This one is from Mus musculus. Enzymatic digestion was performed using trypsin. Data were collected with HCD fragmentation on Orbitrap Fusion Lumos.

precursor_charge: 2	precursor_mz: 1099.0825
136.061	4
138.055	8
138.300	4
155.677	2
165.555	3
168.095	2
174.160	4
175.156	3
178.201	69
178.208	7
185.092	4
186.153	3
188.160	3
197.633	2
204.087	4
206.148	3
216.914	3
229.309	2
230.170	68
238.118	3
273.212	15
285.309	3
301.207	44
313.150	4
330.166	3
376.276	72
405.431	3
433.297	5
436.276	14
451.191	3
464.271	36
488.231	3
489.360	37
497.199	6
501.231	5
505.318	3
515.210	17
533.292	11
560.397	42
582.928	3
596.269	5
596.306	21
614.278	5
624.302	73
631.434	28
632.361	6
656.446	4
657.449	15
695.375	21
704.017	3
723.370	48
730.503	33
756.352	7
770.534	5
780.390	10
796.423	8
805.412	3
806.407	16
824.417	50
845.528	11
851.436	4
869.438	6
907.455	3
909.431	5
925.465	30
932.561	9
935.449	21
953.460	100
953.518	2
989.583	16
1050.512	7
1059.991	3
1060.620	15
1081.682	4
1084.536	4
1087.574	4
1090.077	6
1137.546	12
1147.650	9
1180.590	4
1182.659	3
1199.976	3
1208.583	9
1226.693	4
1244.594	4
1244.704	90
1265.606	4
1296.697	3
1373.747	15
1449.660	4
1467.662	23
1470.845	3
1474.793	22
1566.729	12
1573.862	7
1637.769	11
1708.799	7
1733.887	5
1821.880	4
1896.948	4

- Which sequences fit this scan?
    (tmt)-AYC(cam)VTEPSAGSDVAAIK(tmt): 99%

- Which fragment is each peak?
  185.092: internal PS, 230.170: tag ion, 273.212: a1, 301.207: b1, 313.150: internal PSAG, 330.166: internal VTE, 376.276: y1, 436.276: a2, 464.271: b2, 489.360: y2, 515.210: internal PSAGSD, 560.397: y3, 596.306: a3, 624.302: b3, 631.434: y4, 695.375: a4, 723.370: b4, 730.503: y5, 796.423: a5, 806.407: b5-H2O, 824.417: b5, 845.528: y6, 925.465: a6, 932.561: y7, 935.449: b6-H2O, 953.460: b6, 989.583: y8, 1050.512: b7, 1060.620: y9, 1090.077: prec-H2O²⁺, 1137.546: b8, 1147.650: y10, 1180.590: a9, 1208.583: b9, 1226.693: y11-H2O, 1244.704: y11, 1265.606: b10, 1373.747: y12, 1449.660: b12-H2O, 1467.662: b12, 1474.793: y13, 1566.729: b13, 1573.862: y14, 1637.769: b14, 1708.799: b15, 1733.887: y15, 1821.880: b16, 1896.948: y16

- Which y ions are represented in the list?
  y1, y2, y3, y4, y5, y6, y7, y8, y9, y10, y11, y12, y13, y14, y15 and y16.